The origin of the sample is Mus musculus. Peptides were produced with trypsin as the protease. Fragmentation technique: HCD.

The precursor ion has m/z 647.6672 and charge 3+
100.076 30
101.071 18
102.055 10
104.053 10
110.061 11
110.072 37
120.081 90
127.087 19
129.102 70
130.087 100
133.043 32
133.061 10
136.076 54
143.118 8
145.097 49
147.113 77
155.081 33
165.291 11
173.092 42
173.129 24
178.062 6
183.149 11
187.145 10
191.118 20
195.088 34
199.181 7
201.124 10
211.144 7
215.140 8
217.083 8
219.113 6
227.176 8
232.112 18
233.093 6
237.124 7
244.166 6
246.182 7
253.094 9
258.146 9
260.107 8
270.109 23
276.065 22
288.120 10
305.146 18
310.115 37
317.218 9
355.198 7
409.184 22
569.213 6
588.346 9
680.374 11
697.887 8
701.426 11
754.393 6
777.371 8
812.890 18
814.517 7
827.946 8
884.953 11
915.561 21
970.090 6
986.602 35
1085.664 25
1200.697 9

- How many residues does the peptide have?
  18 residues long.

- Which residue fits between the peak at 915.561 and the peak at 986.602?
  Gap: 71.041 | Match: alanine (A) | Residue mass: 71.037

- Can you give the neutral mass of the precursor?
  The calculation (m/z − 1.00728) × 3 returns 1939.980 Da.

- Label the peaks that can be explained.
    110.072 imm. H
  129.102 y1-H2O
  130.087 y1-NH3
  133.043 imm. C(cam)
  145.097 a2
  147.113 y1
  155.081 b2-H2O
  173.092 b2
  187.145 int TL-CO
  195.088 int GH
  199.181 int LL-CO
  215.140 int TL
  217.083 int TD
  227.176 int LL
  232.112 int C[+57.0215]V-CO
  246.182 y2
  253.094 int HD
  260.107 int C[+57.0215]V
  270.109 b3-H2O
  276.065 int DC[+57.0215]
  288.120 b3
  310.115 int GHD
  317.218 y3
  409.184 int VGHD
  588.346 y5
  697.887 y13 2+
  701.426 y6
  812.890 b15 2+
  814.517 y7
  884.953 y16 2+
  915.561 y8
  986.602 y9
  1085.664 y10
  1200.697 y11

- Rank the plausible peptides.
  {"ATDC[+57.0215]VGHDVATLLRDAVK": "99%"}

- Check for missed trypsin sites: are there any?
  missed=1; after R14.

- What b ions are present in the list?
  b2, b3 and b15.